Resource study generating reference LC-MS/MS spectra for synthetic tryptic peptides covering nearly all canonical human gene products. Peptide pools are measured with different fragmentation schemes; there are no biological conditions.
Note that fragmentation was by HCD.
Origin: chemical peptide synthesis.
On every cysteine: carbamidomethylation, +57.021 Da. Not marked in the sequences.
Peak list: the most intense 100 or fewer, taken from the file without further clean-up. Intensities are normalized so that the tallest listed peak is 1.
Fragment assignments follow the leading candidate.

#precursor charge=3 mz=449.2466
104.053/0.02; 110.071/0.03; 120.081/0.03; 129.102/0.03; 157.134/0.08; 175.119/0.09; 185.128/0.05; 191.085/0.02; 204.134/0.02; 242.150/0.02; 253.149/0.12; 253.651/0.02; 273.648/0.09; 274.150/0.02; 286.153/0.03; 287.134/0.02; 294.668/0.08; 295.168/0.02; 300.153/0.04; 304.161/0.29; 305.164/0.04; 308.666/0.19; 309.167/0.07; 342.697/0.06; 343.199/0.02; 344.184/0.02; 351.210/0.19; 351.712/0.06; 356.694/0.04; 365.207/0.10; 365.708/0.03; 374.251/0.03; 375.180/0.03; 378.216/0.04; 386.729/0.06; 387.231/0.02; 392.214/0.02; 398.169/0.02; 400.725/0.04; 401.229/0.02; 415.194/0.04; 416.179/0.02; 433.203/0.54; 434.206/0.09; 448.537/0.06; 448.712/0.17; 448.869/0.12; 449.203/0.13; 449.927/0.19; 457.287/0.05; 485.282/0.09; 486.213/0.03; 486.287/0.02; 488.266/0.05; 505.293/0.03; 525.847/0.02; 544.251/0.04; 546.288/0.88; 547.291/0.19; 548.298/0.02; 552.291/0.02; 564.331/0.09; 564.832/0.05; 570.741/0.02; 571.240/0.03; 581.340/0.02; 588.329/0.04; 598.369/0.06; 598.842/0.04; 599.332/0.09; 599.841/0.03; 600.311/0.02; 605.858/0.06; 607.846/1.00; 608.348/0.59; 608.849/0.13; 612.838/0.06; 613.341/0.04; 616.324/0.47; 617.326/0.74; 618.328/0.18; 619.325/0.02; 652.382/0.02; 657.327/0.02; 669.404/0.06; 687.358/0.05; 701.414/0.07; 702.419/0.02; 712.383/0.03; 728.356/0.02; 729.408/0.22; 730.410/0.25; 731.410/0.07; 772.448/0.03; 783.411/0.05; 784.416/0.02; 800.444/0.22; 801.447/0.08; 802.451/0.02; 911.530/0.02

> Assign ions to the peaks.
175.119 y1
304.161 y2
433.203 y3
546.288 y4
273.648 y4++
617.326 y5
730.410 y6
564.331 y9++
607.846 y10++
375.180 b3
488.266 b4
616.324 b5
308.666 b5++
729.408 b6
365.207 b6++
800.444 b7
400.725 b7++
286.153 y2-H2O
287.134 y2-NH3
415.194 y3-H2O
416.179 y3-NH3
598.842 y10-H2O++
599.332 y10-NH3++
300.153 b5-NH3++
712.383 b6-NH3
356.694 b6-NH3++
783.411 b7-NH3
392.214 b7-NH3++
191.085 a2
588.329 a5
701.414 a6
772.448 a7
157.134 int(LA-CO)
185.128 int(LA)
242.150 int(LQ)
485.282 int(SRLQ)
104.053 immonium M
274.150 y4++ iso1
305.164 y2 iso1
309.167 b5++ iso1
365.708 b6++ iso1
401.229 b7++ iso1
434.206 y3 iso1
486.287 int(SRLQ) iso1
547.291 y4 iso1
548.298 y4 iso2
564.832 y9++ iso1
608.348 y10++ iso1
608.849 y10++ iso2
618.328 y5 iso1
619.325 y5 iso2
702.419 a6 iso1
731.410 y6 iso1
784.416 b7-NH3 iso1
801.447 b7 iso1
802.451 b7 iso2

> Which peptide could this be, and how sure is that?
1. MSRLQLAIEER (secure)

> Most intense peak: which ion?
The peak at m/z 607.846 comes from y10++, that is, the last 10 residues (SRLQLAIEER), charge 2+.